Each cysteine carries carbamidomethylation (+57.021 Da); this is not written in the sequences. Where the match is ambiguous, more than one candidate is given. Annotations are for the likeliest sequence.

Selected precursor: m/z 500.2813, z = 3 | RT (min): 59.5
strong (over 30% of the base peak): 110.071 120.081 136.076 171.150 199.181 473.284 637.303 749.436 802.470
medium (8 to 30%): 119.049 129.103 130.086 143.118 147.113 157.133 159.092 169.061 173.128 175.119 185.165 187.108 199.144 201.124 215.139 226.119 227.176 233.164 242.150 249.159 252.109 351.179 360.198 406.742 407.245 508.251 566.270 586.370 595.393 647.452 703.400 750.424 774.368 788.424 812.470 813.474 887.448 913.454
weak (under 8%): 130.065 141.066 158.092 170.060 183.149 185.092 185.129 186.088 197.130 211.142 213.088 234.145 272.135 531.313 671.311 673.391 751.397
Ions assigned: y1 +R 175.119, y3 +AN 360.198, y4 +L 473.284, y5 +L 586.370, y6 +Y 749.436, y9^2 +QAI 531.313, b2 +NH 252.109, b3 +V 351.179, b5 +SQ 566.270, b6 +A 637.303, b8 +IY 913.454, y1-NH3 158.092, y2-NH3 272.135, imm H 110.071, imm Y 136.076
Candidates:
1. NHVSQAIYLLANR	99%
Modified residues: none
Share of listed intensity explained: 37%
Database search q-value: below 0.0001
Neutral mass: 1497.822 Da
Order taken from the database: N1-H2, A11-N12

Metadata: The sample originates from Mus musculus. The sample: material: brain tryptic digest; dose: 100 ng peptide injected. Proteins were digested with trypsin. The mass spectrometer used was Q Exactive, with HCD as the fragmentation method.